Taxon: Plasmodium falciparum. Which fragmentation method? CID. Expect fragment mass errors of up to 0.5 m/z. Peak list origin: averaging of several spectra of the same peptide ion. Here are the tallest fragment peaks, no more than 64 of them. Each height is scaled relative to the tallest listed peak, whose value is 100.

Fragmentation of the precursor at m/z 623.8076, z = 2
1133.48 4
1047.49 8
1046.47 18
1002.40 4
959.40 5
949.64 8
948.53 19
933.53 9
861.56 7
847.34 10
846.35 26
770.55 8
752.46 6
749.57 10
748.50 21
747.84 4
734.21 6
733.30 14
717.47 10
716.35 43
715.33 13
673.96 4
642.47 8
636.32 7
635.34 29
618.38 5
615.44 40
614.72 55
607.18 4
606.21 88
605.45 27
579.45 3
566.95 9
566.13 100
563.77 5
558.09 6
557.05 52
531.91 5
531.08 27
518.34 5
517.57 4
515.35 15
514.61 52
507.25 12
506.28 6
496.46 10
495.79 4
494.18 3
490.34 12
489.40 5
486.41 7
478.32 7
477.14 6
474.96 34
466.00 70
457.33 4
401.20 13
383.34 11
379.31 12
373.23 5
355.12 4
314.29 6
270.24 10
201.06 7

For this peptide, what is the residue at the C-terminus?
K (lysine).

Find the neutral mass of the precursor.
From (m/z − 1.00728) × 2 we get 1245.601 Da.

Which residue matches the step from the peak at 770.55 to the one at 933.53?
gap=162.98; residue=tyrosine (Y); residue mass=163.06

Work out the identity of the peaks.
{"y3": 477.14, "y5": 733.30, "y6": 846.35, "y7": 959.40, "y8": 1046.47, "y9": 1133.48, "b2": 201.06, "b4": 401.20, "b6": 642.47, "b7": 770.55, "b8": 933.53, "y3-H3PO4": 379.31, "y4-H3PO4": 507.25, "y5-H3PO4": 635.34, "y5-H2O": 715.33, "y6-H3PO4": 748.50, "y7-H3PO4": 861.56, "y8-H3PO4": 948.53, "y8-H3PO4++": 474.96, "y9-H3PO4++": 518.34, "b3-H2O": 270.24, "b4-H2O": 383.34, "b7-H2O": 752.46, "b9-H3PO4": 1002.40, "a4": 373.23, "a5": 486.41, "prec-H2O++": 614.72, "y5-H3PO4 isotope": 636.32, "y5 isotope": 734.21, "y6-H3PO4 isotope": 749.57, "y6 isotope": 847.34, "y8-H3PO4 isotope": 949.64, "y8 isotope": 1047.49}

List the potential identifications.
* LSSLIQQYS(ph)K (99%)

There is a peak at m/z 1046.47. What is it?
m/z 1046.47 is labelled y8, which refers to the last 8 residues (SLIQQYSK), charge 1+.

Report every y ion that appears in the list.
y3, y5, y6, y7, y8 and y9.

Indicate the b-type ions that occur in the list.
b2, b4, b6, b7 and b8.